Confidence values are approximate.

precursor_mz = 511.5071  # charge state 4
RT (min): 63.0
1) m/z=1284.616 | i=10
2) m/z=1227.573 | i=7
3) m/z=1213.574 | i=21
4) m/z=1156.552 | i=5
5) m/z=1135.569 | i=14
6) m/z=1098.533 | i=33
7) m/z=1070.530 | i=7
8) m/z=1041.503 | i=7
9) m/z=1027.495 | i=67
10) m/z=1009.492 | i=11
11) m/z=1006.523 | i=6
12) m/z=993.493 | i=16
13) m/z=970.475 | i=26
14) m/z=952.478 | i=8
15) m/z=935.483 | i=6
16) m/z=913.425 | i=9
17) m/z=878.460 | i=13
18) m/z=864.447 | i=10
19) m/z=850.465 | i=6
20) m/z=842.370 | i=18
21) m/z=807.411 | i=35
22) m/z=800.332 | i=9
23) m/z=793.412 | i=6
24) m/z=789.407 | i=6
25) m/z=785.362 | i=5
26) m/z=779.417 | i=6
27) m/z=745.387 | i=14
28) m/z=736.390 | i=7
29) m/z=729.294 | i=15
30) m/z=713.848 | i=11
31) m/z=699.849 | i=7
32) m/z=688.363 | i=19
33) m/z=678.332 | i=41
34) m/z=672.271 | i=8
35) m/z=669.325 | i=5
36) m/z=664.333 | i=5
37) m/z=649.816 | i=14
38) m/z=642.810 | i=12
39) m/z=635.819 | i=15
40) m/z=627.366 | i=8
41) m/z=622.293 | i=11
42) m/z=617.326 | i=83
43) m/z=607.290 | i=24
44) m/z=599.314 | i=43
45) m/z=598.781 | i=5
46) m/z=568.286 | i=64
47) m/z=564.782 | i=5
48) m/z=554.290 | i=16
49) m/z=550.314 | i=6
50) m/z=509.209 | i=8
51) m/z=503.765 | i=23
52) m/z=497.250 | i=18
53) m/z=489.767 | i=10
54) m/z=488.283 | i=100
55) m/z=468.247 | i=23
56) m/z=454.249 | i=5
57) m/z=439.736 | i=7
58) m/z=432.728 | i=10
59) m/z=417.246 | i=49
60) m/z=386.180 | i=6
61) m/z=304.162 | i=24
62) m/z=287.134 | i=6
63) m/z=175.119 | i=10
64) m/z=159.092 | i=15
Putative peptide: AAWGKIGGHGAEYGAEALER (likely); else AAWGKVGGHAAEYGAEALER (long shot)
Measured neutral mass: 2041.999 Da
Annotation, assuming the first: y4 488.283 | y5 617.326 | b12 2+ 568.286 | y3 417.246 | y5-H2O 599.314 | b14 2+ 678.332 | y2 304.162 | b11 2+ 503.765 | b10 2+ 468.247 | y6 688.363 | b5-NH3 497.250 | immonium W 159.092 | b12 1135.569 | b13 2+ 649.816 | y7 745.387 | b9 878.460 | b15 2+ 713.848 | y1 175.119 | b6 627.366 | b9 2+ 439.736 | b10 935.483 | y2-NH3 287.134 | a9 850.465 | b4 386.180 | b11 1006.523 | b14-H2O 2+ 669.325

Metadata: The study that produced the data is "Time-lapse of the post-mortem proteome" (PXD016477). Material from Mus musculus was analysed. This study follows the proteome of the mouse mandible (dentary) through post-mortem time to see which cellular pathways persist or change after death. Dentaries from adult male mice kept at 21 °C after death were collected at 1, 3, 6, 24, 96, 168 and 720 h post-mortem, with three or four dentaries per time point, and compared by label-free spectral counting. The sample: strain: CBB6F1; material: mandible (dentary); genotype: wild type; treatment: post-mortem at 21 °C; time: 24 h post-mortem. The peptides come from proteins digested with trypsin. Data were collected on Q Exactive.